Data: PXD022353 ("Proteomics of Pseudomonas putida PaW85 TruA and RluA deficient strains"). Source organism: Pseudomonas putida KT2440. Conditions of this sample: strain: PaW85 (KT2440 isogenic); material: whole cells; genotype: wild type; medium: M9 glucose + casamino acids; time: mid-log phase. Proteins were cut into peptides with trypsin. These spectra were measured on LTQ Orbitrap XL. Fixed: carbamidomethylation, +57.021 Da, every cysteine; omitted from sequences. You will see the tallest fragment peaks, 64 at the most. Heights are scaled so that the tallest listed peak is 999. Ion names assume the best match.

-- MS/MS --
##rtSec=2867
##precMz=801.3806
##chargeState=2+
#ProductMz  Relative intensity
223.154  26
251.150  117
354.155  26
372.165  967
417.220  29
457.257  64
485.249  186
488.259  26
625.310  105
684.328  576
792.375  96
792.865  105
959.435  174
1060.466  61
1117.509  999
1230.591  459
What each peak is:
223.154	int. HL-CO
251.150	int. HL
354.155	b3-H2O
372.165	b3
417.220	y4
457.257	a4
485.249	b4
488.259	y5
625.310	y6
684.328	y13(2+)
792.375	prec-H2O(2+)
792.865	prec-NH3(2+)
959.435	y9
1117.509	y11
1230.591	y12
Plausible peptides:
- YAHLGTGNYHAGNAR, confident
Modifications: none; Precursor mass error: -1.8 ppm; Bonds covered: 7 of 14; Protein: Polyphosphate kinase (ppk, Q88CG4); Species: Pseudomonas putida; Measured neutral mass: 1600.747 Da